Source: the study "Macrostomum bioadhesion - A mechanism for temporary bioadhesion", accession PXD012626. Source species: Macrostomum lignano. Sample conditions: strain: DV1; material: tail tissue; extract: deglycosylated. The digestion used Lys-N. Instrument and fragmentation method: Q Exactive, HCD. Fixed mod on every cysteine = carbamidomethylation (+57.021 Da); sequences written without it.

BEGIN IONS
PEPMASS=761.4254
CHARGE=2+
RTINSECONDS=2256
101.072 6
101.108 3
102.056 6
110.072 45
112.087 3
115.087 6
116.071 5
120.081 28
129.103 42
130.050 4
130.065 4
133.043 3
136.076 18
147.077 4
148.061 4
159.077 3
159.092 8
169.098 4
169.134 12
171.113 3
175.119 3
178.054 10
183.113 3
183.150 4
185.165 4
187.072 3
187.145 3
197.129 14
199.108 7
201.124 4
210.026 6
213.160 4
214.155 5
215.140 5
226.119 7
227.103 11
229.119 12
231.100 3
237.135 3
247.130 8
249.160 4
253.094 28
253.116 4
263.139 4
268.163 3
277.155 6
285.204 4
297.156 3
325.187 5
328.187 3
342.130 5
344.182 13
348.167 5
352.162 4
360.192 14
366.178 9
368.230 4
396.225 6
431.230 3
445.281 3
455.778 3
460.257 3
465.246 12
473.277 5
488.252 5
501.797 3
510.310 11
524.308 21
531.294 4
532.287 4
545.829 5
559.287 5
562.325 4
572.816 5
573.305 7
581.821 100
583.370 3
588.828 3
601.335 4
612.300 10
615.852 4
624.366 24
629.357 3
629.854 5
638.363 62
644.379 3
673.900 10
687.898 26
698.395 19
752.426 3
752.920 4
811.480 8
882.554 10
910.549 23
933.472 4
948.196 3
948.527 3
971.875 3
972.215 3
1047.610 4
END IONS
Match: KRQGIDLVHDLVE
Confidence: high, 99%
Modified residues: none
Elemental formula: C66H112N20O21
Mass error: +3.4 ppm
Backbone bonds with an ion: 9 of 12
Order not shown by the fragments: K1-R2, Q3-I5
Identified fragments: imm Q 101.072, a1 101.108, imm E 102.056, imm H 110.072, imm R-NH3 112.087, y1-H2O 130.050, y1 148.061, GI internal 171.113, LV-CO internal 185.165, LV internal 213.160, y2-H2O 229.119, VH internal 237.135, y2 247.130, HD internal 253.094, b2 285.204, DLV internal 328.187, VHD internal 352.162, HDL internal 366.178, b8++ 455.778, DLVH internal 465.246, b9++ 524.308, b10-H2O++ 572.816, b10-NH3++ 573.305, b10++ 581.821, b5 583.370, y5 612.300, b11-H2O++ 629.357, b11-NH3++ 629.854, b11++ 638.363, b12++ 687.898, b6 698.395, precursor-H2O++ 752.426, b7 811.480, a8 882.554, b8 910.549, b9 1047.610